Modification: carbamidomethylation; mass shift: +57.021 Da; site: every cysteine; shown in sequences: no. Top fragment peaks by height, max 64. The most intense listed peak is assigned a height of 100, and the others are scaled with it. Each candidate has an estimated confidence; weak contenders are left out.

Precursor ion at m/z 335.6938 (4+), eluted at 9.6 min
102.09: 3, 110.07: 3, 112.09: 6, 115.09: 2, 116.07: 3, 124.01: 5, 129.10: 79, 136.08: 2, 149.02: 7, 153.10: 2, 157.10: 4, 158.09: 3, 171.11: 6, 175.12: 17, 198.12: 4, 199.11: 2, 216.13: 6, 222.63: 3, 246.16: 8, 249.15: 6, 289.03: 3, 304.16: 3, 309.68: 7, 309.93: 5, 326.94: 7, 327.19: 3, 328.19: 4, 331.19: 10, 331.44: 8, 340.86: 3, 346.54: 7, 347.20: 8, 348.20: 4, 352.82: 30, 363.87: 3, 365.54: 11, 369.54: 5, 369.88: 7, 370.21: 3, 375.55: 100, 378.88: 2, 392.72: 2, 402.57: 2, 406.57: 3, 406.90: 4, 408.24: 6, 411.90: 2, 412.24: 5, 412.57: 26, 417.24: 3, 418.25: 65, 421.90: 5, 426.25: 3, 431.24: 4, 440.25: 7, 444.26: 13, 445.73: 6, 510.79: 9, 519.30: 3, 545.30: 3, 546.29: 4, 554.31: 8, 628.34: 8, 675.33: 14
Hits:
#1 SKSPRRPSPTAR [high, 99%]
Monoisotopic mass: 1338.7480 Da
Cleavages seen: 8 of 11
Measured neutral mass: 1338.746 Da
Order not fixed by the main ion series: P4-R6, P7-S8
Ions assigned:
ion	m/z
y10^3	375.55
y11^3	418.25
y1	175.12
y4	444.26
b10^3	365.54
prec-H2O^4	331.19
y9-NH3^2	510.79
y10-NH3^2	554.31
y3	347.20
prec-NH3^4	331.44
y2	246.16
y6	628.34
b8-NH3^2	440.25
y9^3	346.54
imm R-NH3	112.09
b2	216.13
b2-H2O	198.12
b6-NH3^2	348.20
y1-NH3	158.09
y9^2	519.30
y4-H2O	426.25
y4^2	222.63
b2-NH3	199.11

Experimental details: This sample is of Homo sapiens origin. Sample details: material: ejaculated spermatozoa. The digest was prepared with trypsin. Fragmentation by HCD.